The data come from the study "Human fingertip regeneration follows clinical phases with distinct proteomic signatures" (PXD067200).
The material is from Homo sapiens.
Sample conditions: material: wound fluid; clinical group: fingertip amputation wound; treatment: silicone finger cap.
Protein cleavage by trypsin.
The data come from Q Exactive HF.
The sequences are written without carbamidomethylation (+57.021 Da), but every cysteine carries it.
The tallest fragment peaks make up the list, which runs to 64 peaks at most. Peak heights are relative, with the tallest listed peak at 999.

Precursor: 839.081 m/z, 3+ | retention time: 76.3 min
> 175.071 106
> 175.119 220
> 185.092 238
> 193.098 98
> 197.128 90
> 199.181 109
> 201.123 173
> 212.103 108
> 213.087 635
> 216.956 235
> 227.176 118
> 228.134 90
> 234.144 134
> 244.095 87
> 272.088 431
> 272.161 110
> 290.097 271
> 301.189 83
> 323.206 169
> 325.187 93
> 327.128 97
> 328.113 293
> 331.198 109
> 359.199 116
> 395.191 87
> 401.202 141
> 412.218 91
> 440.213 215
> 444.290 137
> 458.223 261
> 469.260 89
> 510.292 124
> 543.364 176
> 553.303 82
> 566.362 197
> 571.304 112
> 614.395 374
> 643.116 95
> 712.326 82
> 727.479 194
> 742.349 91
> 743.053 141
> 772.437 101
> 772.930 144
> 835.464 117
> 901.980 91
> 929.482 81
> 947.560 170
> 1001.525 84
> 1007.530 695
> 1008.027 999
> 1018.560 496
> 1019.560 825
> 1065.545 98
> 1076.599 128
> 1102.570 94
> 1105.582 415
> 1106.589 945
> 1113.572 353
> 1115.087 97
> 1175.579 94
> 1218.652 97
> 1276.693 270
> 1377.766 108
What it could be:
* SSDPDPNCVDRPVEGYLAVAVVR 99%
Chemical formula: C107H171N31O37S; Intensity explained: 36%; Bonds covered: 12 of 22; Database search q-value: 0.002; Observed mass: 2514.221 Da; Stretches of unproven order: P4-D5, P6-N7, C8-V9, D10-V13, G15-Y16, A20-V22
Fragment ions: 175.07 (b2) | 175.12 (y1) | 272.09 (b3-H2O) | 290.10 (b3) | 327.13 (internal DPN) | 328.11 (internal DPD) | 444.29 (y4) | 543.36 (y5) | 614.40 (y6) | 727.48 (y7) | 772.44 (y14^2) | 901.98 (y16^2) | 947.56 (y9) | 1007.53 (y18^2) | 1008.03 (y18^2+i) | 1076.60 (y10) | 1113.57 (y20^2)